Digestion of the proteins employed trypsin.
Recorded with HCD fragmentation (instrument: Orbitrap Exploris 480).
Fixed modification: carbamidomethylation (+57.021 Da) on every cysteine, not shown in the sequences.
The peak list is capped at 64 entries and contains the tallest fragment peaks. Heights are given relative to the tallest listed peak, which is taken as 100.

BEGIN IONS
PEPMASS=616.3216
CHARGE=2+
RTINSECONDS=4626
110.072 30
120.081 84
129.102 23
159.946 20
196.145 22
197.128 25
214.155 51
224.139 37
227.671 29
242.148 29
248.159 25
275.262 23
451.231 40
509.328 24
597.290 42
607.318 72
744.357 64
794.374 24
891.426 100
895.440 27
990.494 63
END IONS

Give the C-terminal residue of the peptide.
K (lysine).

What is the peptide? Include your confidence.
QLVFFDFSTK, 0.99

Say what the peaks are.
immonium F	120.08
y1-H2O	129.10
a2	214.16
b2-H2O	224.14
b2	242.15
y2	248.16
y5	597.29
p-H2O++	607.32
y6	744.36
y7	891.43
y8	990.49